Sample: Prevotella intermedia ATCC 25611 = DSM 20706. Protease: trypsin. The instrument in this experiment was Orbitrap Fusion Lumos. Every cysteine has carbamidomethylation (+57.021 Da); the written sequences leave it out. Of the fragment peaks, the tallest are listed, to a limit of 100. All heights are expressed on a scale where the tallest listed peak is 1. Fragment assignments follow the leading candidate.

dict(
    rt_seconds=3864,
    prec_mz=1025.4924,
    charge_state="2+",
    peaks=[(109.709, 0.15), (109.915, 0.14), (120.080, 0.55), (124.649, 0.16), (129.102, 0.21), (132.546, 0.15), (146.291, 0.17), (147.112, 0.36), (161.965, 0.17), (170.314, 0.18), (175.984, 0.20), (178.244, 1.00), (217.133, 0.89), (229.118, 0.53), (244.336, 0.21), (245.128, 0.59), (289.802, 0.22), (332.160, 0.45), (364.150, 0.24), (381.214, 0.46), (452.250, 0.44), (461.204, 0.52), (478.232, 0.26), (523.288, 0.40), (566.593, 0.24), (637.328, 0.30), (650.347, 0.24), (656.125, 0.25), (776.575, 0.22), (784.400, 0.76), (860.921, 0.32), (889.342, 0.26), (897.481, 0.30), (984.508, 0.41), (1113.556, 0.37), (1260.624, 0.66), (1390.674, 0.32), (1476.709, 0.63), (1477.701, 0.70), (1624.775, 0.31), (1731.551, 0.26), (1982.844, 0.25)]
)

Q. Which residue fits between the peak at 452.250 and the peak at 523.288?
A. Observed 71.038, residue mass 71.037, matched to alanine (A).

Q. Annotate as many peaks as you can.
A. 147.112 (y1 +K), 381.214 (y3 +SF), 452.250 (y4 +A), 523.288 (y5 +A), 637.328 (y6 +N), 784.400 (y7 +F), 897.481 (y8 +L), 984.508 (y9 +S), 1113.556 (y10 +E), 1260.624 (y11 +F), 1476.709 (y13 +SE), 860.921 (y15(2+) +PF), 229.118 (b2 +ID), 129.102 (y1-H2O), 217.133 (internal-PF-CO), 245.128 (internal-PF), 332.160 (internal-PFS), 364.150 (internal-FSE), 461.204 (internal-DTPF), 120.080 (imm(F)), 1477.701 (y13 isotope)

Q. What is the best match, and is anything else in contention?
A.
  IDTPFSEFESLFNAASFK | near certain, 99%

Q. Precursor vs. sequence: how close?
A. The m/z should be 1025.4938 in theory, so the error is -1.4 ppm.

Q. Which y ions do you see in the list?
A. y1, y3, y4, y5, y6, y7, y8, y9, y10, y11, y13 and y15.